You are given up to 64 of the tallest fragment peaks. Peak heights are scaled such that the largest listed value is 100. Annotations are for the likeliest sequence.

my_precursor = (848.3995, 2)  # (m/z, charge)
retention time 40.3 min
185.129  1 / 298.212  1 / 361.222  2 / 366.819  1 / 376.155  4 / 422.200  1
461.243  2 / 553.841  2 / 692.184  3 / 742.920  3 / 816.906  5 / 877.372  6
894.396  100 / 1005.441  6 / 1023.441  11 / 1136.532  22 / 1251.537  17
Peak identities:
- y_3, 361.22
- y_8, 894.40
- y_9, 1023.44
- y_10, 1136.53
- y_11, 1251.54
- b_2, 185.13
- b_3, 298.21
- y_8-NH3, 877.37
- y_9-H2O, 1005.44
- LM[Oxidation]D internal, 376.16
Peptide: AILM[Oxidation]DLEPGTM[Dioxidation]DSVR
Reliability: highly likely, 85%
PTMs: oxidation on M4 and dioxidation on M11; Calculated monoisotopic mass: 1694.7855 Da; Precursor error: -0.6 ppm; Backbone bonds with an ion: 7 of 14; Organism: Chlamydomonas reinhardtii; Order taken from the database: A1-I2, P8-D12, S13-R15

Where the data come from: The sample is from Chlamydomonas reinhardtii. Sample details: material: cells, membrane-enriched pellet; treatment: control (UV-B blocked); time: 16 h; medium: High Salt Medium. The enzyme used for digestion was trypsin. Acquisition instrument: Q Exactive HF.